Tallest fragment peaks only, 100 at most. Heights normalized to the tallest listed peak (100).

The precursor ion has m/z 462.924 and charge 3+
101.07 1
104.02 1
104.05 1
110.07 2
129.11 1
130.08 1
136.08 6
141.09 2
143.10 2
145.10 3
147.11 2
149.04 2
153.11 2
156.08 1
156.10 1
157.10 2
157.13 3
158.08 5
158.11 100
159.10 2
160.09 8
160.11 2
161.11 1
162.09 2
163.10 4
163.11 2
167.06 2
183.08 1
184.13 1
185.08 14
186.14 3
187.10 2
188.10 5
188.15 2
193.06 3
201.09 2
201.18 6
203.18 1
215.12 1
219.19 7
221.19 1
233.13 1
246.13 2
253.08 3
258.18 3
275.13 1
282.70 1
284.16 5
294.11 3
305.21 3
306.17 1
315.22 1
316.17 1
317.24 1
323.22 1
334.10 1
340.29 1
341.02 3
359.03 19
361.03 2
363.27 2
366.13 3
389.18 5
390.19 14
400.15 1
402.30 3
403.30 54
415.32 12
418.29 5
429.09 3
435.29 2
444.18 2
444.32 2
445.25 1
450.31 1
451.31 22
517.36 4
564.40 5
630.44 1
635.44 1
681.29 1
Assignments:
451.31,y(1) +K(itraq8)
564.40,y(2) +I
282.70,y(2)^2
635.44,y(3) +A
366.13,b(3) +YSD
681.29,b(6) +MIA
104.05,imm. M
136.08,imm. Y
Putative peptide: YSDMIAAAIK(itraq8) [50%]

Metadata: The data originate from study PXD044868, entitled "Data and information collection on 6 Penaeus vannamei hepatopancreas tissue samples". The sample analysed here came from Penaeus vannamei. Sample conditions: material: hepatopancreas; treatment: white spot syndrome virus infection; time: 12 h post infection. The digestion used trypsin. These spectra were measured on Q Exactive HF.